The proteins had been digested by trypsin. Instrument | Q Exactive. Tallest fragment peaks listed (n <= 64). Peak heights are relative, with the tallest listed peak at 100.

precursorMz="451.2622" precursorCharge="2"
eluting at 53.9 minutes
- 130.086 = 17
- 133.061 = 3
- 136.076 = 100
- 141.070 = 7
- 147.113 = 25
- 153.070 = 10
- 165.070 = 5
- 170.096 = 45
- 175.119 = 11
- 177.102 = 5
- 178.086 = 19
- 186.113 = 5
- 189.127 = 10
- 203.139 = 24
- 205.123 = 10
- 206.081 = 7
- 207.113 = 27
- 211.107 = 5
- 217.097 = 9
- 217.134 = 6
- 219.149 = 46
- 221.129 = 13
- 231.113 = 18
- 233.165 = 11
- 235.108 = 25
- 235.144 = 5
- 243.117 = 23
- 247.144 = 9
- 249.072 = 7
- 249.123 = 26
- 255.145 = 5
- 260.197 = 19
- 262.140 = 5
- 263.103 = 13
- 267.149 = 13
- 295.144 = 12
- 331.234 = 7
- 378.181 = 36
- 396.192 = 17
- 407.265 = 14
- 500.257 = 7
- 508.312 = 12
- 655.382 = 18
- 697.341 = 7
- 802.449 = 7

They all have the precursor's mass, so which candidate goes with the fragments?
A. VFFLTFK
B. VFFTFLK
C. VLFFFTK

Select B (VFFTFLK). b and y ions that find a matching peak: 5 for A, 7 for B and 2 for C.

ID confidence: high, 99%
Ions assigned: y1-NH3 (130.086); y1 (147.113); a2 (219.149); b2 (247.144); y2 (260.197); internal-FFT-H2O (378.181); internal-FFT (396.192); y3 (407.265); y4 (508.312); y5 (655.382); y6 (802.449)